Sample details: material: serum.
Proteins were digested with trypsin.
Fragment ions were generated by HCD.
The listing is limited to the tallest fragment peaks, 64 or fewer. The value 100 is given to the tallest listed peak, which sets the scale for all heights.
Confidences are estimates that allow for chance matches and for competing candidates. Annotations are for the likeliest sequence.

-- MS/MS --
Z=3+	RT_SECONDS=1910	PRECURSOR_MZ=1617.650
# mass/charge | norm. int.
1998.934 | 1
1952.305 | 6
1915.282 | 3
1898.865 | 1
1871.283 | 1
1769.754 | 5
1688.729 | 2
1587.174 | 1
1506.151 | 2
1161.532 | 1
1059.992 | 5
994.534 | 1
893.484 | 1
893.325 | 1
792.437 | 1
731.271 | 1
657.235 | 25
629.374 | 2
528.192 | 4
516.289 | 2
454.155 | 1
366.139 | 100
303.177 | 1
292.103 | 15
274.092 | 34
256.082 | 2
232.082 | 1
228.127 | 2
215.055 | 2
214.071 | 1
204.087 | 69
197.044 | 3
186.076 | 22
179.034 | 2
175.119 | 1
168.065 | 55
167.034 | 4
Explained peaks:
  175.12 y1 +R
  303.18 y2 +Q
  516.29 y4 +NV
  629.37 y5 +L
  792.44 y6 +Y
  893.48 y7 +T
  994.53 y8 +T
  168.07 ox HexNAc-2H2O
  186.08 ox HexNAc-H2O
  204.09 ox HexNAc
  274.09 ox NeuAc-H2O
  292.10 ox NeuAc
  366.14 ox HexHexNAc
  528.19 ox Hex2HexNAc
  657.24 ox HexHexNAcNeuAc
  1059.99 Y1^2
  1161.53 Y2^2
First choice: QDQC[+57.0215]IYN[+2935.0368]TTYLNVQR
How sure: probable
Not ruled out: nothing close
Elemental formula: C193H308N32O109S | Calculated monoisotopic mass: 4849.9263 Da | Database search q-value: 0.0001 | Observed mass: 4849.928 Da | Residues whose order the peaks leave open: Q1-N7, N12-V13